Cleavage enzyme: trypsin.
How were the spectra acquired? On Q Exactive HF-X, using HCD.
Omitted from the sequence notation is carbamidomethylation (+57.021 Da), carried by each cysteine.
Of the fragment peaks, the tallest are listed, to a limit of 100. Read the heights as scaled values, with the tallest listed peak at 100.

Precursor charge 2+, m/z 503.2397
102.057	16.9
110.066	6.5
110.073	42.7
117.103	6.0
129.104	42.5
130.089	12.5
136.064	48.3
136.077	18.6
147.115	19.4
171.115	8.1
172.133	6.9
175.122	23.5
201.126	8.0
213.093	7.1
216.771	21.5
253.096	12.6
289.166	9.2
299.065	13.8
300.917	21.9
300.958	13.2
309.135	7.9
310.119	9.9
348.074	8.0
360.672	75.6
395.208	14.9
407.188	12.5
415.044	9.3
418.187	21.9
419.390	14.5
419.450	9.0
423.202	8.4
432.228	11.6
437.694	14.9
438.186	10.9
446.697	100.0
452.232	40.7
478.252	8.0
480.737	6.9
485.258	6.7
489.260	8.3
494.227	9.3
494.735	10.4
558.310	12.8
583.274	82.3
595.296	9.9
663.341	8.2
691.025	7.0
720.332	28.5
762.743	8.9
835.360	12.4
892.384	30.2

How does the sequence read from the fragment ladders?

Precursor m/z 503.2397 at 2+ works out to 1004.465 Da neutral mass.

Start at 19.018 (water plus a proton) and follow the y series from the C-terminus:
y1 175.122: +156.104 = R
y2 289.166: +114.044 = N
y3 452.232: +163.066 = Y
y4 583.274: +131.042 = M
y5 720.332: +137.058 = H
y6 835.360: +115.028 = D
y7 892.384: +57.024 = G
The last y ion falls 113.09 short of MH+, which corresponds to L/I

b series, read from the N-terminus, beginning at a proton (1.007):
b2 171.115: +170.108 = a gap that may be A + V, or G + L/I (this step gives no order)
b4 423.202: +252.087 = a gap that may be D + H (this step gives no order)

The peptide that matches is IGDHMYNR, with a calculated mass of 1004.450 Da. The masses do not tell L from I, so that choice is not read from the ladders.

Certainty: 99%
Assigned peaks:
| m/z | ion |
|---|---|
| 175.122 | y1 |
| 289.166 | y2 |
| 452.232 | y3 |
| 583.274 | y4 |
| 720.332 | y5 |
| 360.672 | y5²⁺ |
| 835.360 | y6 |
| 418.187 | y6²⁺ |
| 892.384 | y7 |
| 446.697 | y7²⁺ |
| 171.115 | b2 |
| 423.202 | b4 |
| 437.694 | y7-H2O²⁺ |
| 438.186 | y7-NH3²⁺ |
| 395.208 | a4 |
| 494.227 | parent-H2O²⁺ |
| 253.096 | internal DH |
| 310.119 | internal GDH |
| 110.073 | imm H |
| 136.077 | imm Y |